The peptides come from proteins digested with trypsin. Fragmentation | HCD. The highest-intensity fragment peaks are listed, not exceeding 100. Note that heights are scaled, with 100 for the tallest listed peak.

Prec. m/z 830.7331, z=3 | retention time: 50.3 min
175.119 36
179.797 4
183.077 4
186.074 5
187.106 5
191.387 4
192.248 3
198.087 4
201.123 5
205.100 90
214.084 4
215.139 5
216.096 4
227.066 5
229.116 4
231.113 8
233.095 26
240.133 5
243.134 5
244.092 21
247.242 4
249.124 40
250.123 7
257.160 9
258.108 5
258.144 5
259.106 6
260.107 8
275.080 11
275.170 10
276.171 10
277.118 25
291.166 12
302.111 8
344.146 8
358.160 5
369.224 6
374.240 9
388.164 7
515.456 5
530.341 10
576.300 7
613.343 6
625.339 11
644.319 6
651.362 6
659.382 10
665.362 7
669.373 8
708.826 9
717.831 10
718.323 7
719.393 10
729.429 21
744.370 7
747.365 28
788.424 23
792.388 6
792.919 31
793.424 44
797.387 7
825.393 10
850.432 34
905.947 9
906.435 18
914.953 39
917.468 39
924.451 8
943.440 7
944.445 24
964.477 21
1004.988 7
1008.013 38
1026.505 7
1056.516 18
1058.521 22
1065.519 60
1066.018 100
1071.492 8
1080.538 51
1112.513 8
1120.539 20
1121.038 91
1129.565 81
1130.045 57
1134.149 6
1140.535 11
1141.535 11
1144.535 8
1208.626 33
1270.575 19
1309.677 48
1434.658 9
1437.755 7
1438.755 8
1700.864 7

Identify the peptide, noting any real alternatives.
1. TMQDSVEDFKTKYEEEINKR | 0.99

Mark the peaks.
  175.119 y1
  187.106 int(SV)
  201.123 int(VE-CO)
  205.100 a2
  215.139 int(EI-CO)
  216.096 int(QD-CO)
  229.116 int(VE)
  233.095 b2
  243.134 int(EI)
  244.092 int(QD)
  257.160 y4-NH3++
  260.107 int(MQ)
  276.171 int(FK)
  344.146 int(VED)
  530.341 y4
  659.382 y5
  719.393 y11++
  788.424 y6
  792.919 y12++
  793.424 y12++ isotope
  850.432 y13++
  905.947 y14-H2O++
  906.435 y14-NH3++
  914.953 y14++
  917.468 y7
  964.477 y15++
  1008.013 y16++
  1056.516 y17-H2O++
  1065.519 y17++
  1066.018 y17++ isotope
  1080.538 y8
  1120.539 y18-H2O++
  1121.038 y18-NH3++
  1129.565 y18++
  1208.626 y9
  1309.677 y10
  1437.755 y11
  1438.755 y11 isotope

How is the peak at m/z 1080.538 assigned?
The ion at m/z 1080.538 is y8, corresponding to the last 8 residues (YEEEINKR), charge 1+.

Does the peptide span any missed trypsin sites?
3 (after K10, K12 and K19).